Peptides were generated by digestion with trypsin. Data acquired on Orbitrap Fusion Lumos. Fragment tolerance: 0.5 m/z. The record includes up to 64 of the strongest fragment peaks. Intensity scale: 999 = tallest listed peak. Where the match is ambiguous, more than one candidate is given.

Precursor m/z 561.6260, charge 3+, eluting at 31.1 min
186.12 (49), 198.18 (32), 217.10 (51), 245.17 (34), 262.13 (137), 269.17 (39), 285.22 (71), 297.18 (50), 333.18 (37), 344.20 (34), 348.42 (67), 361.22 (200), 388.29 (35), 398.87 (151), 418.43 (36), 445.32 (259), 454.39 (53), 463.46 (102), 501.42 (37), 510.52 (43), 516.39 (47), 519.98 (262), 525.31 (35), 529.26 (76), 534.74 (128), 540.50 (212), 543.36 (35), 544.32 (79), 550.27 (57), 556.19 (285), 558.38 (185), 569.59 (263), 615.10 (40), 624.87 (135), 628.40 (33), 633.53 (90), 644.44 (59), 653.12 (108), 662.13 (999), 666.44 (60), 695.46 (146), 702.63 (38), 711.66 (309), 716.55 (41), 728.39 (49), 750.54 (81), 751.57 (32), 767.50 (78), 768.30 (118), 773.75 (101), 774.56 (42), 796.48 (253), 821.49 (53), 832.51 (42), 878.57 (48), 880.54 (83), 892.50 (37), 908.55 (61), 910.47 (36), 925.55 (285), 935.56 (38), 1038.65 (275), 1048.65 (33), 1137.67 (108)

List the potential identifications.
M[+15.9949]NVGQVLETHLGAAAR - secure, 99%

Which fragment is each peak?
b2-NH3 at 245.17; b2 at 262.13; a3 at 333.18; b3-NH3 at 344.20; b3 at 361.22; y4 at 388.29; y8^2 at 398.87; y5 at 445.32; y9^2 at 463.46; y10^2 at 519.98; b5-NH3 at 529.26; y6 at 558.38; y11^2 at 569.59; b6-NH3 at 628.40; y12^2 at 633.53; y13-H2O^2 at 653.12; y13^2 at 662.13; y7 at 695.46; y14^2 at 711.66; y15^2 at 768.30; y8 at 796.48; y9-NH3 at 908.55; y9 at 925.55; y10 at 1038.65; y11 at 1137.67

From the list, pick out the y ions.
y4, y5, y6, y7, y8, y9, y10, y11, y12, y13, y14 and y15.

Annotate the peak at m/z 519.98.
It is y10^2 at m/z 519.98: the last 10 residues (LETHLGAAAR), charge 2+.

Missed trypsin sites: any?
Missed cleavages: none.

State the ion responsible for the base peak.
It is y13^2 at m/z 662.13: the last 13 residues (GQVLETHLGAAAR), charge 2+.